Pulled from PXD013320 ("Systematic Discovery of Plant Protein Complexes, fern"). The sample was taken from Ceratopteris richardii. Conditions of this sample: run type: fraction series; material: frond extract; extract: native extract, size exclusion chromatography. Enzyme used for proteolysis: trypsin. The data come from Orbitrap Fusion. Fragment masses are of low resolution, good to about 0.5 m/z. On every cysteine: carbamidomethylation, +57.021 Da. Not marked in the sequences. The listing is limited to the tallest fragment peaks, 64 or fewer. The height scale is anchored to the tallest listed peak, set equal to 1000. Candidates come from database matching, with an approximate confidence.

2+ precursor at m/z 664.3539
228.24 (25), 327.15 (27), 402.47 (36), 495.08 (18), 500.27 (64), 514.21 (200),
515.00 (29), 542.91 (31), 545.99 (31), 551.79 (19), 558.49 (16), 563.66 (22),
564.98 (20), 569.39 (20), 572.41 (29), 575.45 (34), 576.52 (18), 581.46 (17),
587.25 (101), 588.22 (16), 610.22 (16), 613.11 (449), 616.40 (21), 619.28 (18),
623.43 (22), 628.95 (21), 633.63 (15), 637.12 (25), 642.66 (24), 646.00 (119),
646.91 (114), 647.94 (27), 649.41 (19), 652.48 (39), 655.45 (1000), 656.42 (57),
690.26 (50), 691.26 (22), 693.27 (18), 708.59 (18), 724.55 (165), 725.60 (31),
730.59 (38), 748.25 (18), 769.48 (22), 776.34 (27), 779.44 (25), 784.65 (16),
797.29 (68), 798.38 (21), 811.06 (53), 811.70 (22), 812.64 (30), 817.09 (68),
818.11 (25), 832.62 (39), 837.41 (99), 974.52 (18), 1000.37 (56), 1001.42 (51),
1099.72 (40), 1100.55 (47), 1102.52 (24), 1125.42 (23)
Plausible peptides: {"QPQYSPIPIER": "99%"}
Precursor error: +0.0 ppm | Share of listed intensity explained: 43% | Cleavages seen: 3 of 10 | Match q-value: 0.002 | Neutral mass: 1326.693 Da | Stretches of unproven order: Q1-P2, Q3-S5, P6-I7, P8-R11
Peak annotations: 514.21 = y4; 724.55 = y6; 1102.52 = y9; 500.27 = b4-17; 587.25 = b5-17; 797.29 = b7-17; 655.45 = parent-18^2; 588.22 = b5-17 iso1; 725.60 = y6 iso1; 798.38 = b7-17 iso1